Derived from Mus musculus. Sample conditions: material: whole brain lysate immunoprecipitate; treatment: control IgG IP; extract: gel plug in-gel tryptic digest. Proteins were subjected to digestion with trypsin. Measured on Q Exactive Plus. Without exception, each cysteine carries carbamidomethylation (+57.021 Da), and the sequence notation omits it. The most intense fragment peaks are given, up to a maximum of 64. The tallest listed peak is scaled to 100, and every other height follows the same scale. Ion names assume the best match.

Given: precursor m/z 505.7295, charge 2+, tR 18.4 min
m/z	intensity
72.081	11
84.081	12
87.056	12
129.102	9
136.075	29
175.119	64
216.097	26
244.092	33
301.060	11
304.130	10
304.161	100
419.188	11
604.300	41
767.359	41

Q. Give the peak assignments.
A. {"84.081": "imm K-NH3", "87.056": "a_1", "136.075": "imm Y", "175.119": "y_1", "216.097": "a_2", "244.092": "b_2", "304.161": "y_2", "419.188": "y_3", "604.300": "y_5", "767.359": "y_6"}

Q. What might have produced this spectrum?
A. NEYGKDER (99%)

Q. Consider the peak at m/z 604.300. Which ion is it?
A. The ion observed at m/z 604.300 is y_5. It represents the last 5 residues (GKDER), charge 1+.

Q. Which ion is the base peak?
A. The identity of the m/z 304.161 peak is y_2: the last 2 residues (ER), charge 1+.

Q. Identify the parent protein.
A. BDNF/NT-3 growth factors receptor (Ntrk2, P15209), residues 365 to 372.

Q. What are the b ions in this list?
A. b2.